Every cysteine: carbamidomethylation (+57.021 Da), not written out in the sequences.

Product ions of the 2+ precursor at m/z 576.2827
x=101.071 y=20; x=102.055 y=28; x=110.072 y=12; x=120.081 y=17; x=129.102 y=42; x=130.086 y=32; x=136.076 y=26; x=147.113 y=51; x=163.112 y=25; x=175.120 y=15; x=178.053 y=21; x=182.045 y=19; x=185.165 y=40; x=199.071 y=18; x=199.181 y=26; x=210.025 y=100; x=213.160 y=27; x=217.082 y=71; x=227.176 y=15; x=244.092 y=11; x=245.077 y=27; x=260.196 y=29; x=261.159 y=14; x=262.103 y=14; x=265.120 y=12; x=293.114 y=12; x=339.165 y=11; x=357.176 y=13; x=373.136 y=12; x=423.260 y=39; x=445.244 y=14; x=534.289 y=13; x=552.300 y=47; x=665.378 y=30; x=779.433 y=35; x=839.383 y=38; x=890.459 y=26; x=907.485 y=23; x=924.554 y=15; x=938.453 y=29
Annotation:
y1: 147.11
y2: 260.20
y3: 423.26
y4: 552.30
y7: 779.43
y8: 907.49
b2: 245.08
b3: 373.14
y1-H2O: 129.10
y1-NH3: 130.09
y4-H2O: 534.29
y8-NH3: 890.46
y8-H2O++: 445.24
a1: 102.06
a2: 217.08
internal DQ: 244.09
internal EY-CO: 265.12
internal EY: 293.11
internal VGAE: 357.18
imm Q: 101.07
imm Y: 136.08
Assignment: EDQVGAEYLK
Certainty: 99%
Modified residues: none | Calculated monoisotopic mass: 1150.5506 Da | Error: +0.2 ppm | Explained intensity: 54% | Bond coverage: 6 of 9 | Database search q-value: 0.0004 | Order taken from the database: E1-D2, V4-A6

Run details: Digestion of the proteins employed trypsin. MS/MS on Q Exactive, fragmentation by HCD.